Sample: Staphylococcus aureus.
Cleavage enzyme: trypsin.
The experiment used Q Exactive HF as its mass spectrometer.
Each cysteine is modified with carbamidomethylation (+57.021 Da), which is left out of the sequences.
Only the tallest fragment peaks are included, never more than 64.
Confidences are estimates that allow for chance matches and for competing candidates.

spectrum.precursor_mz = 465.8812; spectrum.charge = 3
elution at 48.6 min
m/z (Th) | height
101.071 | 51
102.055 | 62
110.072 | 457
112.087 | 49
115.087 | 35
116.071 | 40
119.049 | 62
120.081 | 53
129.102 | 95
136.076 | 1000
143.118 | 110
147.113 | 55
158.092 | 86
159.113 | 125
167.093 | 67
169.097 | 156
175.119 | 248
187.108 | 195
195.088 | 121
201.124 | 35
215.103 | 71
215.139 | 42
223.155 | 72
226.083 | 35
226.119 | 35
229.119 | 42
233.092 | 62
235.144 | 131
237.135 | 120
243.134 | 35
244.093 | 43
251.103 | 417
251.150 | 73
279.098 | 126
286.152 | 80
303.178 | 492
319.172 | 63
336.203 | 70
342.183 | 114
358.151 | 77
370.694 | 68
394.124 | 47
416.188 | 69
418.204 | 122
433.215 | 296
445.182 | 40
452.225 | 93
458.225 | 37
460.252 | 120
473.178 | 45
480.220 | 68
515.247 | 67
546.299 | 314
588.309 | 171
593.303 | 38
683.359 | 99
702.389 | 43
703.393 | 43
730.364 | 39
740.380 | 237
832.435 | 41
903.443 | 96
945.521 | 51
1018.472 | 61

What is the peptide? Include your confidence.
1) VDYDYGHINGSR, probability 99%

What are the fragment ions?
- 175.119: y1 +R
- 319.172: y3 +GS
- 433.215: y4 +N
- 546.299: y5 +I
- 683.359: y6 +H
- 342.183: y6++
- 740.380: y7 +G
- 370.694: y7++
- 903.443: y8 +Y
- 452.225: y8++
- 1018.472: y9 +D
- 215.103: b2 +VD
- 158.092: y1-NH3
- 416.188: y4-NH3
- 187.108: a2
- 167.093: internal GH-CO
- 195.088: internal GH
- 223.155: internal HI-CO
- 251.103: internal DY-CO
- 251.150: internal HI
- 279.098: internal DY
- 358.151: internal YGH
- 394.124: internal DYD
- 473.178: internal DYGH
- 110.072: imm(H)
- 112.087: imm(R-NH3)
- 136.076: imm(Y)

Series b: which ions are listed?
b2.

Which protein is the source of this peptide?
Putative sulfur transferase (yibN, A0A0D1J8D5), residues 54 to 65; number of other genes with the same peptide: 1.

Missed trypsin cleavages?
No site was missed.